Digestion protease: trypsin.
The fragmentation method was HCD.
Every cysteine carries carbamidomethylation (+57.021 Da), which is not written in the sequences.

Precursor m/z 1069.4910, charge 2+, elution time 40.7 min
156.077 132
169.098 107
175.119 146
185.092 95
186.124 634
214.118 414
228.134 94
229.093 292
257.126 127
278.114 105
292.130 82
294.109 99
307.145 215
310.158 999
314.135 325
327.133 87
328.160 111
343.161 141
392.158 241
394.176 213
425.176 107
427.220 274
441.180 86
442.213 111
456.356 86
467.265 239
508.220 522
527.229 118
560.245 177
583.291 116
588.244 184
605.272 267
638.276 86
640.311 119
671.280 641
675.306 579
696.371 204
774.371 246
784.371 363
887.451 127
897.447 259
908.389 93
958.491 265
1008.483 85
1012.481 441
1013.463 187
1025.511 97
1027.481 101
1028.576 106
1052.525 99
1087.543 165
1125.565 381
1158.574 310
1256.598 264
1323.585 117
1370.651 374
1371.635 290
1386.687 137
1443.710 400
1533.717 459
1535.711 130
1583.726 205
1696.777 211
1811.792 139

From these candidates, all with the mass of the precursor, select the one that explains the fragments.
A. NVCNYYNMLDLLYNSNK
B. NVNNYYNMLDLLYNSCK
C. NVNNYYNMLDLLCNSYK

Chosen: B (NVNNYYNMLDLLYNSCK). The number of matched b and y ions is 2 for A, 16 for B and 13 for C.

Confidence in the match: near certain, 99%
Labelled peaks:
  307.145 y(2) +CK
  394.176 y(3) +S
  508.220 y(4) +N
  671.280 y(5) +Y
  784.371 y(6) +L
  897.447 y(7) +L
  1012.481 y(8) +D
  1125.565 y(9) +L
  1256.598 y(10) +M
  1370.651 y(11) +N
  1533.717 y(12) +Y
  1696.777 y(13) +Y
  214.118 b(2) +NV
  328.160 b(3) +N
  442.213 b(4) +N
  605.272 b(5) +Y
  425.176 b(4)-NH3
  588.244 b(5)-NH3
  186.124 a(2)
  229.093 internal NN
  278.114 internal NY
  327.133 internal YY
  392.158 internal NNY
  441.180 internal NYY